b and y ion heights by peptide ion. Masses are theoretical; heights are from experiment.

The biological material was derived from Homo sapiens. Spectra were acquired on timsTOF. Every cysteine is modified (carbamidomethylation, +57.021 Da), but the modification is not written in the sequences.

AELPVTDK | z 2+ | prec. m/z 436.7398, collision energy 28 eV
363.187	62	y3
411.224	31	b4
462.256	64	y4
510.292	44	b5
559.309	100	y5
672.393	46	y6
801.435	28	y7

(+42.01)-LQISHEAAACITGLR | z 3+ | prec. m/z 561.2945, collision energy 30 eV
223.640	60	y4++
345.224	71	y3
360.197	50	y6++
375.693	100	b6++
397.245	36	b3
411.211	74	b7++
446.272	55	y4
446.730	73	b8++
482.248	26	b9++
484.277	34	b4
559.356	94	y5
562.264	32	b10++
599.804	23	y11++
621.336	26	b5
643.320	46	y12++
669.330	30	b12++
699.862	66	y13++
719.387	43	y6
750.378	34	b6
790.424	28	y7
821.415	26	b7
861.461	30	y8
892.452	13	b8
932.498	30	y9
963.489	16	b9
1061.541	29	y10
1123.520	26	b10

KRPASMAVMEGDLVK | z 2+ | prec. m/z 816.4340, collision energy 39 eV
246.181	80	y2
285.203	57	b2
359.265	40	y3
531.314	39	y5
660.356	75	y6
742.403	67	b7
791.397	38	y7
841.471	100	b8
972.512	60	b9
1101.554	22	b10
1273.603	58	b12
1386.687	45	b13
1485.755	37	b14

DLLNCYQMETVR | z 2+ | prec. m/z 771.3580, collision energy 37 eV
274.187	49	y2
342.202	52	b3
375.235	62	y3
456.245	58	b4
504.278	43	y4
616.276	64	b5
635.318	38	y5
763.377	45	y6
779.339	70	b6
907.398	35	b7
926.440	50	y7
1086.471	53	y8
1200.514	100	y9
1313.598	38	y10

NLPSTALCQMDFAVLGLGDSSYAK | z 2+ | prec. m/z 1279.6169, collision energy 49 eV
555.277	100	y5
584.304	86	b6
697.388	39	b7
727.326	45	y7
840.410	49	y8
857.419	66	b8
897.431	33	y9
985.477	33	b9
1010.515	33	y10
1109.584	39	y11
1116.518	57	b10
1180.621	46	y12
1231.545	37	b11
1449.650	31	b13
1573.757	52	y15

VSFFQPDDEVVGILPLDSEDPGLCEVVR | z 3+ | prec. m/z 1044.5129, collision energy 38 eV
373.256	81	y3
465.247	47	y8++
481.245	53	b4
502.298	47	y4
522.761	94	y9++
609.303	65	b5
662.329	84	y5
688.312	76	y12++
706.356	46	b6
775.413	86	y6
793.380	100	y14++
821.383	46	b7
832.435	37	y7
849.922	81	y15++
906.464	75	y16++
929.487	31	y8
934.975	55	y17++
936.410	25	b8
1044.514	30	y9
1065.452	42	b9
1156.078	64	y21++
1164.521	76	b10
1173.557	56	y10
1213.591	51	y22++
1260.589	29	y11
1262.118	54	y23++
1263.589	61	b11
1320.611	76	b12
1326.147	85	y24++
1375.616	78	y12
1399.681	57	y25++
1433.695	53	b13
1488.700	34	y13
1546.779	58	b14
1585.753	69	y14

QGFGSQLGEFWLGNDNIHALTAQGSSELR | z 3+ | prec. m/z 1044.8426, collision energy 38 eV
333.156	36	b3
417.246	58	y3
477.209	48	b5
504.278	47	y4
605.268	42	b6
635.331	87	y12++
648.331	37	y6
718.352	35	b7
775.373	53	b8
776.390	21	y7
806.408	18	y15++
847.427	62	y8
863.429	100	y16++
891.940	96	y17++
904.416	39	b9
948.474	53	y9
948.482	25	y18++
1036.485	53	b19++
1041.522	63	y19++
1061.559	27	y10
1115.056	82	y20++
1132.596	40	y11
1143.551	83	b21++
1179.577	47	y21++
1208.088	35	y22++
1243.098	50	b23++
1264.630	76	y23++
1269.655	25	y12
1400.686	51	y26++